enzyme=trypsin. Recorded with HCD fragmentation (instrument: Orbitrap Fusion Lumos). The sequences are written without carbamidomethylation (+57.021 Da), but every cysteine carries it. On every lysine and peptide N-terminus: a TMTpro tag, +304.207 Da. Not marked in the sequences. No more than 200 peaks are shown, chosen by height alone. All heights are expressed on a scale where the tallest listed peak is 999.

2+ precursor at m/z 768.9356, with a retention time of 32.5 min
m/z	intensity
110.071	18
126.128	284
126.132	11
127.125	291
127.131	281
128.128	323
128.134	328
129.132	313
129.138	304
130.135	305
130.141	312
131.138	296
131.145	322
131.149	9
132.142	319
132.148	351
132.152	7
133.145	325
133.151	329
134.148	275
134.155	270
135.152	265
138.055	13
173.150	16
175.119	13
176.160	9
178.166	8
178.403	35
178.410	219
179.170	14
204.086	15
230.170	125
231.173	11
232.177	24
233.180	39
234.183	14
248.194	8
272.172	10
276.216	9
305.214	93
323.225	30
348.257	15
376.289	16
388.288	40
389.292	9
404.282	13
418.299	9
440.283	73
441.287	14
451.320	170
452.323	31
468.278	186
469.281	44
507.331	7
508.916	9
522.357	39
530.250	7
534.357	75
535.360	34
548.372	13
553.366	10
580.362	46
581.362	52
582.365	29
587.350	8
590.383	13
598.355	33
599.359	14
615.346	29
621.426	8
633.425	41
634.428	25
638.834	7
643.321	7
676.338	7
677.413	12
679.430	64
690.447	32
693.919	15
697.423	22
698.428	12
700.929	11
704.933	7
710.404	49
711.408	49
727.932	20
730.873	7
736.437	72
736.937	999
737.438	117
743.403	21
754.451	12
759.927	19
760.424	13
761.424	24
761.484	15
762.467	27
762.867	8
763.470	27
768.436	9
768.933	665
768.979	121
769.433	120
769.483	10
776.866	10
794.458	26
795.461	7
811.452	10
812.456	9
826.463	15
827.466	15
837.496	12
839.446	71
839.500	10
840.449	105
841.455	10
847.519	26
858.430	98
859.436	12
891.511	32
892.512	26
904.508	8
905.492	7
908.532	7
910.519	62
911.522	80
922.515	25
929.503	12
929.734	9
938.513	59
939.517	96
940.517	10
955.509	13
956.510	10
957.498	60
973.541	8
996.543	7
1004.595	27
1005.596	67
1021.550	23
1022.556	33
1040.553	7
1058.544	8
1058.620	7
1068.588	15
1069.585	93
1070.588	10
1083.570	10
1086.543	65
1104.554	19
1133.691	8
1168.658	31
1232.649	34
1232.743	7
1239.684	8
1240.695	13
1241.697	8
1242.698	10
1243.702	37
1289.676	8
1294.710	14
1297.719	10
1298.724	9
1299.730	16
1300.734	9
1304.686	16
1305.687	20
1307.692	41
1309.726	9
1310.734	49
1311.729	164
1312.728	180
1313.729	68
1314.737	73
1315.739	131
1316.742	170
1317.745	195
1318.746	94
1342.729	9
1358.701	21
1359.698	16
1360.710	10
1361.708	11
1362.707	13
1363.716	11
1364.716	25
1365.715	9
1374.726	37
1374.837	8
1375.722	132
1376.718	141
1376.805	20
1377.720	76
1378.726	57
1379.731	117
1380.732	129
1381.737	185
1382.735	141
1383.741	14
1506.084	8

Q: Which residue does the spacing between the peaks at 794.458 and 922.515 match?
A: The spacing of 128.057 matches glutamine (Q), whose residue mass is 128.059.

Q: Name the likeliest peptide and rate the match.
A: YFQDVEK (very likely)

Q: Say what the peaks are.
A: y1 = 451.32; y2 = 580.36; y3 = 679.43; y4 = 794.46; y5 = 922.52; y6 = 1069.59; b1 = 468.28; b2 = 615.35; b3 = 743.40; b4 = 858.43; b5 = 957.50; b6 = 1086.54; y5-H2O = 904.51; y5-NH3 = 905.49; a1 = 440.28; a2 = 587.35; a5 = 929.50; a6 = 1058.54; p-H2O^2 = 759.93; p^2 = 768.93; intact tag = 305.21; reporter = 126.13; reporter = 126.13; reporter = 127.13; reporter = 127.13; reporter = 128.13; reporter = 128.13; reporter = 129.13; reporter = 129.14; reporter = 130.14; reporter = 130.14; reporter = 131.14; reporter = 131.15; reporter = 131.15; reporter = 132.14; reporter = 132.15; reporter = 132.15; reporter = 133.15; reporter = 133.15; reporter = 134.15; reporter = 134.16; reporter = 135.15; a1 iso1 = 441.29; y1 iso1 = 452.32; b1 iso1 = 469.28; p-H2O^2 iso1 = 760.42; p^2 iso1 = 769.43; y4 iso1 = 795.46; b4 iso1 = 859.44; y6 iso1 = 1070.59
Looks chimeric with: YLEEVM[Oxidation]K, charge 2, m/z 768.44; its peaks: b2 = 581.36; y2 = 598.36; y3 = 697.42; b3 = 710.40; y4 = 826.46; b4 = 839.45; b5 = 938.51; y5 = 955.51; y6 = 1068.59